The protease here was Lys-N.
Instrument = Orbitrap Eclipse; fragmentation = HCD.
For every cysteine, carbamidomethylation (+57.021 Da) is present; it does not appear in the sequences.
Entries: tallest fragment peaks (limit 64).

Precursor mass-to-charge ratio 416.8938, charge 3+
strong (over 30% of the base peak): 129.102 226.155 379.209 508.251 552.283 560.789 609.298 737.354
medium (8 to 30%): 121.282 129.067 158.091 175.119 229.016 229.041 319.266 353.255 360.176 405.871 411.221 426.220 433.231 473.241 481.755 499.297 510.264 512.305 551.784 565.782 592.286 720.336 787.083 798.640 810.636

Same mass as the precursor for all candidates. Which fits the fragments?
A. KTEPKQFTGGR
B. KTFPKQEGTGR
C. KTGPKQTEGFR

Final answer: C, KTGPKQTEGFR. The number of matched b and y ions is 3 for A, 3 for B and 9 for C.

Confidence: near certain
Ions assigned:
mz,ion
175.119,y1 +R
379.209,y3 +GF
508.251,y4 +E
609.298,y5 +T
737.354,y6 +Q
433.231,y7^2 +K
481.755,y8^2 +P
510.264,y9^2 +G
560.789,y10^2 +T
158.091,y1-NH3
720.336,y6-NH3
360.176,y6-H2O^2
473.241,y8-NH3^2
551.784,y10-H2O^2
552.283,y10-NH3^2
411.221,precursor-NH3^3
226.155,int PK